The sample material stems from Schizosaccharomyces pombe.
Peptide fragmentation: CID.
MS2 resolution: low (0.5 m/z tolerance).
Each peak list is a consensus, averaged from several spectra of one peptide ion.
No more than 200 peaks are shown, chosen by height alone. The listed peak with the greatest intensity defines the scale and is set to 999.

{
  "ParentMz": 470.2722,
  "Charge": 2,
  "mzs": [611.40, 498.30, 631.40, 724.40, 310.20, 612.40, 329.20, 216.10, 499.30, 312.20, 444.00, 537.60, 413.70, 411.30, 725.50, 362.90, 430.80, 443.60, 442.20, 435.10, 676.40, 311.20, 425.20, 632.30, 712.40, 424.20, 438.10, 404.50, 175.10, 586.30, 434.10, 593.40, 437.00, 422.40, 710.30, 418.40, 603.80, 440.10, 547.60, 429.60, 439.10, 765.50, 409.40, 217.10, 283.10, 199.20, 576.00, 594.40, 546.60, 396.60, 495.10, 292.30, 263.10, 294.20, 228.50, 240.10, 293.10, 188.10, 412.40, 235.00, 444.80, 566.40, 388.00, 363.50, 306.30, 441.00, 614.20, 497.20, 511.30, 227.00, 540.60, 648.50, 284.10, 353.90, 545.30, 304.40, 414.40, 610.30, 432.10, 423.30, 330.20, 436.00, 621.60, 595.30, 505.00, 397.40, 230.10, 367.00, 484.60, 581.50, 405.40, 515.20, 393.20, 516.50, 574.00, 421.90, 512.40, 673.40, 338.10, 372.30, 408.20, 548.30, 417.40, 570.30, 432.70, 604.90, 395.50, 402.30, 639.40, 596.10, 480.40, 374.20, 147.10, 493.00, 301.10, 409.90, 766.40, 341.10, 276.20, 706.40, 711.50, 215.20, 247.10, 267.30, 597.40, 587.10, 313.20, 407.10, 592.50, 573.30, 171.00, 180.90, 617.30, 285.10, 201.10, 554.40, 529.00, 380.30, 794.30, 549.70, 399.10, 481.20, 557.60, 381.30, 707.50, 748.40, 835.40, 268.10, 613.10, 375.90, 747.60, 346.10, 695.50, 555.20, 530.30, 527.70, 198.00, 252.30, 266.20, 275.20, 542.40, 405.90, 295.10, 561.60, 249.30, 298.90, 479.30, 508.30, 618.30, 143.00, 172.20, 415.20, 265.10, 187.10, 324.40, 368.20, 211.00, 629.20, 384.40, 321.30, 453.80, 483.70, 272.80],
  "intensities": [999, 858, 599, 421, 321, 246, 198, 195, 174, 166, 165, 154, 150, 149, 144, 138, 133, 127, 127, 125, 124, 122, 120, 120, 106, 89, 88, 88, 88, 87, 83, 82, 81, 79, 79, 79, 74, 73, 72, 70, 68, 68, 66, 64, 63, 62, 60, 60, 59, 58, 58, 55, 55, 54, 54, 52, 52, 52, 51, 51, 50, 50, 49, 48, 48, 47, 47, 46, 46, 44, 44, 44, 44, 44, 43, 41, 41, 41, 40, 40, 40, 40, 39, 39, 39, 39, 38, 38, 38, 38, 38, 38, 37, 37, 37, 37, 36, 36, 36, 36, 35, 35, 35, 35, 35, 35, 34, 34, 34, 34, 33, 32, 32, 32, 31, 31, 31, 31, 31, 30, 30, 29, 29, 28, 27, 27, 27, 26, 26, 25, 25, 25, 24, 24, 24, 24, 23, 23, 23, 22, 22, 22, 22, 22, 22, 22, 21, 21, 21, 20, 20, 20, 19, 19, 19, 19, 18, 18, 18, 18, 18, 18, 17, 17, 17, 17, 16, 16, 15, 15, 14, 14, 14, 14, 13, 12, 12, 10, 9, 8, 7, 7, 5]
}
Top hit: NTLLSVHR 99%
Molecular formula: C40H70N14O12 | Theoretical neutral mass: 938.5298 Da | Protein: Probable 26S proteasome regulatory subunit rpn3 (rpn3, O42897) | Location: 191-198 | Protein's organism: Schizosaccharomyces pombe
Labelled peaks:
175.10 y1
188.10 a2
216.10 b2
312.20 y2 or b3-17
329.20 b3
362.90 y6(2+)
411.30 y3
412.40 y3 iso1
424.20 b4-18
425.20 b4-17
442.20 b4
498.30 y4
499.30 y4 iso1
511.30 b5-18
593.40 y5-18
611.40 y5
612.40 y5 iso1
724.40 y6
725.50 y6 iso1
748.40 b7-17
765.50 b7
766.40 b7 iso1